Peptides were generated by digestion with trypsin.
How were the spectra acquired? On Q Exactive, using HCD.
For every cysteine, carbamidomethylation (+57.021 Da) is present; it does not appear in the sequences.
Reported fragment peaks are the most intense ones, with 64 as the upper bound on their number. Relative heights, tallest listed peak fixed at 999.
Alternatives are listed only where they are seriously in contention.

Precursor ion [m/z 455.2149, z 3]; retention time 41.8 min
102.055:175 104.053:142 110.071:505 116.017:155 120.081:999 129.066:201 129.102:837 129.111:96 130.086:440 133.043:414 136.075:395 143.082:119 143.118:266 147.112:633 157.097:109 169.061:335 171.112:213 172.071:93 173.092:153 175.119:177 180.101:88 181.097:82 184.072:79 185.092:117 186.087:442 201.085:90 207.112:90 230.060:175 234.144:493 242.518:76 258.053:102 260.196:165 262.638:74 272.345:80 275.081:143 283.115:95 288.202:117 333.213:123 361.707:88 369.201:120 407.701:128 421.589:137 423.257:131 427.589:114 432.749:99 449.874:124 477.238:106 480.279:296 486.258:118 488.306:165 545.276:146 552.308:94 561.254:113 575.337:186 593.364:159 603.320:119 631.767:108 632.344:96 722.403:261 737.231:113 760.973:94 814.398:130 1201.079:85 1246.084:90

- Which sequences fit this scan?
  CNTEEHIFVSK - 98%

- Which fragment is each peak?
  102.06 (imm E); 110.07 (imm H); 120.08 (imm F); 129.10 (y1-H2O); 130.09 (y1-NH3); 133.04 (a1); 147.11 (y1); 234.14 (y2); 258.05 (b2-NH3); 275.08 (b2); 333.21 (y3); 480.28 (y4); 545.28 (y9^2+); 593.36 (y5)

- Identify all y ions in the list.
  y1, y2, y3, y4, y5 and y9.

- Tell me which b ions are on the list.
  b2.

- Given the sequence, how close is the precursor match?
  Theory gives m/z 455.2152; the error is then -0.7 ppm.